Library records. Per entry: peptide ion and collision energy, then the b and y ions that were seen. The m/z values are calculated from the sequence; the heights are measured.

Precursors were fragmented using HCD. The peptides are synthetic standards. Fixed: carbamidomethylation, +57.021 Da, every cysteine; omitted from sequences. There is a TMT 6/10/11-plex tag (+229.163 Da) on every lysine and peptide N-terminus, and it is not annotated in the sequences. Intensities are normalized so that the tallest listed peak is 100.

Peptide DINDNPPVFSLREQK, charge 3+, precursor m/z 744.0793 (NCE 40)
345.1971[77.00] b1
376.2757[26.00] y1
395.2426[2.00] y4^2
451.7847[2.00] y5^2
458.2812[21.00] b2
495.3007[3.00] y6^2
504.3343[18.01] y2
568.8349[4.00] y7^2
572.3242[23.00] b3
618.3691[1.00] y8^2
633.3769[20.00] y3
666.8955[13.00] y9^2
687.3511[100.00] b4
715.4219[54.00] y10^2
772.4434[38.99] y11^2
789.4780[3.00] y4
799.4304[3.00] b12^2
801.3940[79.00] b5
829.9568[2.00] y12^2
863.9517[1.00] b13^2
886.9783[6.00] y13^2
898.4468[6.00] b6
902.5621[2.00] y5
927.9810[1.00] b14^2
943.5203[7.00] y14^2
989.5941[6.00] y6
995.4995[2.00] b7
1094.5680[4.00] b8
1136.6625[8.00] y7
1235.7310[4.00] y8
1241.6364[2.00] b9
1332.7837[24.00] y9
1429.8364[15.00] y10
1543.8794[3.00] y11
1658.9064[2.00] y12

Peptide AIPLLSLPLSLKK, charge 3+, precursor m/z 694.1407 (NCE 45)
301.2073[100.00] b1
367.2704[2.00] y2^2
376.2757[18.99] y1
414.2914[79.00] b2
467.3285[3.00] y4^2
511.3441[5.00] b3
523.8705[2.00] y5^2
572.3969[18.99] y6^2
624.4282[30.00] b4
733.5336[12.00] y2
737.5123[9.00] b5
824.5443[12.00] b6
846.6177[5.00] y3
933.6497[13.00] y4
937.6284[3.00] b7
1046.7338[4.00] y5
1143.7865[28.00] y6
1343.9026[4.00] y8

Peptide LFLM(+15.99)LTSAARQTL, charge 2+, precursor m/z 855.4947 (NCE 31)
132.1019[3.00] y1
233.1496[6.00] y2
343.2543[100.00] b1
361.2082[6.00] y3
490.3227[66.02] b2
517.3093[11.00] y4
588.3464[13.00] y5
603.4067[56.01] b3
659.3835[14.00] y6
675.3943[35.01] b10^2
739.4236[18.99] b11^2
746.4155[25.00] y7
750.4421[16.00] b4
789.9474[34.01] b12^2
847.4632[47.00] y8
863.5262[14.00] b5
960.5472[30.00] y9
964.5739[11.00] b6
1051.6060[6.00] b7
1107.5826[14.00] y10
1122.6431[6.00] b8
1193.6802[7.00] b9
1220.6667[13.00] y11
1367.7351[30.00] y12

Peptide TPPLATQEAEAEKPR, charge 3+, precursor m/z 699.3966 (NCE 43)
175.1190[22.00] y1
272.1717[31.01] y2
315.2184[12.00] y3^2
331.2179[100.00] b1
379.7397[2.00] y4^2
415.2583[18.99] y5^2
428.2707[9.00] b2
479.7796[2.00] y6^2
515.2982[17.00] y7^2
525.3234[1.00] b3
579.8195[5.00] y8^2
629.4296[18.99] y3
638.4075[39.99] b4
643.8488[5.00] y9^2
694.3726[8.00] y10^2
709.4446[28.00] b5
729.8911[10.00] y11^2
786.4332[8.00] y12^2
810.4922[8.00] b6
829.5093[23.00] y5
834.9595[18.01] y13^2
883.4859[17.00] y14^2
938.5508[2.00] b7
958.5519[12.00] y6
961.5354[1.00] b14^2
1029.5890[21.00] y7
1158.6316[16.00] y8
1267.6731[1.00] b10
1286.6902[9.00] y9
1387.7379[11.00] y10
1458.7750[10.00] y11
1571.8590[4.00] y12
1668.9119[4.00] y13

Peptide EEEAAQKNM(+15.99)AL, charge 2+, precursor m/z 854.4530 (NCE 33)
359.2128[43.99] b1
488.2554[52.98] b2
617.2980[70.02] b3
622.8480[85.01] b7^2
679.8694[87.99] b8^2
688.3351[48.00] b4
753.3871[81.01] b9^2
759.3722[52.98] b5
788.9057[100.00] b10^2
821.4752[35.01] y5
887.4308[37.01] b6
949.5338[20.00] y6
1020.5709[11.00] y7
1091.6080[18.99] y8
1220.6506[14.00] y9
1349.6932[15.00] y10

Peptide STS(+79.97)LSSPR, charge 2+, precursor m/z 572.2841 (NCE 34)
175.1190[60.01] y1
272.1717[100.00] y2
317.2022[26.00] b1
359.2037[38.99] y3
418.2499[16.00] b2
446.2358[30.00] y4
559.3198[66.02] y5
785.3644[7.00] b5

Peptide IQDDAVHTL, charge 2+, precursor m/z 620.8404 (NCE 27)
233.1496[9.00] y2
343.2543[3.00] b1
370.2085[35.01] y3
469.2769[2.00] y4
471.3128[1.00] b2
504.7692[100.00] b7^2
540.3140[5.00] y5
555.2931[81.98] b8^2
586.3398[9.00] b3
655.3409[3.00] y6
701.3668[10.00] b4
772.4039[12.00] b5
871.4723[47.00] b6
1008.5312[3.00] b7

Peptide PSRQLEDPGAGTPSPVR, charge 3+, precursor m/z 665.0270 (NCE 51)
175.1190[100.00] y1
274.1874[4.08] y2
278.1661[2.04] y5^2
285.6817[38.77] b3^2
349.7110[13.27] b4^2
357.2007[2.04] y7^2
371.2401[28.56] y3
406.2530[6.12] b5^2
414.2550[20.41] b2
458.2722[11.22] y4
470.7743[18.37] b6^2
528.2878[75.49] b7^2
555.3250[30.62] y5
570.3561[32.64] b3
576.8141[3.06] b8^2
605.3249[14.28] b9^2
640.8434[4.08] b10^2
656.3726[5.10] y6
669.3542[7.14] b11^2
713.3940[7.14] y7
768.4044[2.04] b13^2
784.4312[8.16] y8
841.4526[10.21] y9
938.5054[29.59] y10
940.5413[6.12] b6
1055.5682[10.21] b7

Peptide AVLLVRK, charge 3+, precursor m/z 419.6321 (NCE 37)
266.6920[4.00] y2^2
301.2073[24.00] b1
372.7683[5.00] y4^2
376.2757[58.01] y1
400.2757[71.00] b2
429.3103[4.00] y5^2
441.3103[9.00] b6^2
478.8445[16.00] y6^2
513.3598[100.00] b3
626.4438[52.98] b4
725.5123[8.00] b5
744.5293[9.00] y4
857.6134[3.00] y5

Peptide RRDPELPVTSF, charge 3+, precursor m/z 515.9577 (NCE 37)
166.0863[100.00] y1
253.1183[54.00] y2
271.6898[3.00] b2^2
329.2033[23.00] b3^2
354.1660[2.00] y3
377.7297[2.00] b4^2
386.2713[11.00] b1
442.2510[56.01] b5^2
498.7930[68.02] b6^2
542.3724[7.00] b2
547.3194[56.01] b7^2
596.8536[52.98] b8^2
647.3774[16.00] b9^2
657.3994[34.01] b3
690.8935[9.00] b10^2
883.4948[5.00] b5
996.5788[2.00] b6

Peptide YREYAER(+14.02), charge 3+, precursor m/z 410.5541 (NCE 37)
189.1346[100.00] y1
275.1710[24.00] b2^2
318.1772[29.00] y2
339.6923[13.00] b3^2
389.2143[93.99] y3
393.2336[28.00] b1
419.2143[11.00] y6^2
421.2239[10.00] b4^2
456.7425[12.00] b5^2
521.2638[15.00] b6^2
552.2776[56.01] y4
681.3203[31.01] y5

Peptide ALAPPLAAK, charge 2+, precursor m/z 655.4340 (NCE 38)
301.2073[50.98] b1
364.7470[6.00] y5^2
376.2757[22.00] y1
413.2734[32.01] y6^2
414.2914[81.98] b2
447.3128[22.00] y2
485.3285[100.00] b3
518.3500[24.00] y3
582.3813[5.00] b4
631.4340[7.00] y4
728.4868[27.00] y5
792.5181[3.00] b6
825.5396[87.01] y6
863.5552[3.00] b7
896.5767[14.00] y7
934.5923[2.00] b8
1009.6607[5.00] y8